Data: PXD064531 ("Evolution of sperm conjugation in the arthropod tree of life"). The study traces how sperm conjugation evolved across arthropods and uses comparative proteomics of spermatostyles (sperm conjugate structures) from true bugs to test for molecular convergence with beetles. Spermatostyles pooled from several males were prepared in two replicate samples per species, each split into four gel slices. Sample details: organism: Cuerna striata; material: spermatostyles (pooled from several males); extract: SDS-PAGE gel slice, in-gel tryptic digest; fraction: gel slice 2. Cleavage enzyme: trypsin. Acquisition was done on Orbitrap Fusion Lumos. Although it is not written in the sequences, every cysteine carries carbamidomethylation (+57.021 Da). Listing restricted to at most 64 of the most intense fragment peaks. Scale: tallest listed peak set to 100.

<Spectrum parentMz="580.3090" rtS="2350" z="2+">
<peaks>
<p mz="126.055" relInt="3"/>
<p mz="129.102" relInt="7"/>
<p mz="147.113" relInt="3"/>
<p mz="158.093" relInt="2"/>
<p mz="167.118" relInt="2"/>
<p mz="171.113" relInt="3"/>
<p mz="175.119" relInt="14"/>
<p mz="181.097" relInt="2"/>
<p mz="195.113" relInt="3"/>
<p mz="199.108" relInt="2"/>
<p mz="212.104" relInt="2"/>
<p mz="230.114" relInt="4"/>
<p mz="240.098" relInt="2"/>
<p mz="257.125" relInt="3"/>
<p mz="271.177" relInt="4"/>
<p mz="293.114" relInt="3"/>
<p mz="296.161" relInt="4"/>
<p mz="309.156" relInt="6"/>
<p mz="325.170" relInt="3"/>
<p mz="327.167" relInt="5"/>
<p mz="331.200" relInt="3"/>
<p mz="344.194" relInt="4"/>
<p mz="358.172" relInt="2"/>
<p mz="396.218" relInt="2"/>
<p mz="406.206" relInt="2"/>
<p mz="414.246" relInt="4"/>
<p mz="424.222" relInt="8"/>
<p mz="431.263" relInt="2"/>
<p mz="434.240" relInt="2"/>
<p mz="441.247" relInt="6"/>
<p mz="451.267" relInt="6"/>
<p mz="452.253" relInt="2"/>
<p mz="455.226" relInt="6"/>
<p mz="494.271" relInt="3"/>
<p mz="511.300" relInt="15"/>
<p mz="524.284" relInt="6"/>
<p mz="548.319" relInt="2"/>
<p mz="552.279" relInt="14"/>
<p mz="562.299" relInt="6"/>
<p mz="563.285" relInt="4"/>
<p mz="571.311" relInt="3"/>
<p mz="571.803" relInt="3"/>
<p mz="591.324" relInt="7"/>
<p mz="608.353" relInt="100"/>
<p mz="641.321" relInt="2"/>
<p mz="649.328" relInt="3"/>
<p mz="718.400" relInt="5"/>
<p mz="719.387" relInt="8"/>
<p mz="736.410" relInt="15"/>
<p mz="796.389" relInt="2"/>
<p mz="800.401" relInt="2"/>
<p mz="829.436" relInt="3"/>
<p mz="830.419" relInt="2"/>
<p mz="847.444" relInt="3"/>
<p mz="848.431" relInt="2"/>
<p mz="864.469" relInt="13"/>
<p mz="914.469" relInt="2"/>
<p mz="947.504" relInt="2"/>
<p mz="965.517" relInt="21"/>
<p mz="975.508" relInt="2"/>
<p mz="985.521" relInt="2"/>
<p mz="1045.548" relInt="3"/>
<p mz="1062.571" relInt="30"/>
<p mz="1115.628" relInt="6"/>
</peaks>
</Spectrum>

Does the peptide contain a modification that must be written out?
No, there is none to report.

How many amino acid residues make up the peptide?
Peptide length = 11 residues.

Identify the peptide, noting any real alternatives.
PPTQQPPPAAR - 90%

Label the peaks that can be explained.
- 175.119: y1
- 414.246: y4
- 511.300: y5
- 608.353: y6
- 736.410: y7
- 864.469: y8
- 965.517: y9
- 1062.571: y10
- 195.113: b2
- 296.161: b3
- 424.222: b4
- 552.279: b5
- 649.328: b6
- 914.469: b9
- 158.093: y1-NH3
- 494.271: y5-NH3
- 591.324: y6-NH3
- 719.387: y7-NH3
- 847.444: y8-NH3
- 947.504: y9-H2O
- 1045.548: y10-NH3
- 406.206: b4-H2O
- 167.118: a2
- 524.284: a5
- 571.311: prec-H2O²⁺
- 571.803: prec-NH3²⁺
- 171.113: PT-CO internal
- 181.097: PT-H2O internal
- 199.108: PT internal
- 212.104: TQ-H2O internal
- 230.114: TQ internal
- 257.125: QQ internal
- 309.156: PTQ-H2O internal
- 327.167: PTQ internal
- 358.172: TQQ internal
- 434.240: PPPAA internal
- 455.226: PTQQ internal

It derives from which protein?
Uncharacterized protein (g.33582, A0A1B6FRK8, Cuerna arida), residues 19 to 29.